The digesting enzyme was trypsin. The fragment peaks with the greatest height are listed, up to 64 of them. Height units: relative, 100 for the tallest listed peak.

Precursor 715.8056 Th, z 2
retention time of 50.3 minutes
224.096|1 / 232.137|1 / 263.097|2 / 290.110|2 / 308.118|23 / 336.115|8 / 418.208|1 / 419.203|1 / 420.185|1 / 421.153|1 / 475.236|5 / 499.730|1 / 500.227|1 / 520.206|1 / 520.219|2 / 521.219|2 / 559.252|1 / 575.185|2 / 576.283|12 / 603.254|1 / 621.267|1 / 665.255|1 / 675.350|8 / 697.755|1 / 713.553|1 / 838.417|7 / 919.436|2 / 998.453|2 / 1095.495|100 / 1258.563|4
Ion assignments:
mz,ion
232.14,y_2
418.21,y_3
475.24,y_4
576.28,y_5
675.35,y_6
838.42,y_7
998.45,y_8
499.73,y_8++
1095.50,y_9
1258.56,y_10
336.12,b_2
559.25,y_5-NH3
621.27,y_10-NH3++
575.19,b_4-H2O
308.12,a_2
421.15,int YPC[+57.0215]
520.22,int PC[+57.0215]YV
Interpretation: [+57.0215]-DYPC[+57.0215]YVTGWGR
Probability: 85%
Modifications: carbamidomethylation on the N-terminus and carbamidomethylation on C4; Elemental formula: C64H87N17O19S; Calculated mass: 1429.6085 Da; Cleavages seen: 9 of 10; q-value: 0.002; Species: Homo sapiens; Order not shown by the fragments: G10-R11